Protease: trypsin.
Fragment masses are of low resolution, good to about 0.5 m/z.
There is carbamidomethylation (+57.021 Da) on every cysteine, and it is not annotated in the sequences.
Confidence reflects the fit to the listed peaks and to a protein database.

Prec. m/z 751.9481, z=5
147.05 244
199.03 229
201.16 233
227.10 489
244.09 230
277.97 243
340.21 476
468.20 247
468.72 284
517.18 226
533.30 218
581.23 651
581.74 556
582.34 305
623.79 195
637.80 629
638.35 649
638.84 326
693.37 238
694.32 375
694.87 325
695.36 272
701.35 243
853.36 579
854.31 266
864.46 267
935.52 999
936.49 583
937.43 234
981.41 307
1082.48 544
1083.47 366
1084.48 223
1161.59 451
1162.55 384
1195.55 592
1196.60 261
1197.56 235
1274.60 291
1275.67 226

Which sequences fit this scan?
{"RHPYFYAPELLYYAEQYNEILTQCCAEADK": "almost certain"}

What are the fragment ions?
147.05 y1
244.09 y2-18
277.97 b4(2+)
468.72 b7(2+)
517.18 b8(2+)
533.30 y5
581.23 b9(2+)
637.80 b10(2+)
693.37 y6
694.32 b11(2+)
701.35 b5
853.36 y7
854.31 y7 M+1
864.46 b6
935.52 b7
936.49 b7 M+1
981.41 y8
1082.48 y9
1083.47 y9 M+1
1161.59 b9
1162.55 b9 M+1
1195.55 y10
1196.60 y10 M+1
1274.60 b10
1275.67 b10 M+1

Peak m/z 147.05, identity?
m/z 147.05 represents y1, namely the last residue (K), charge 1+.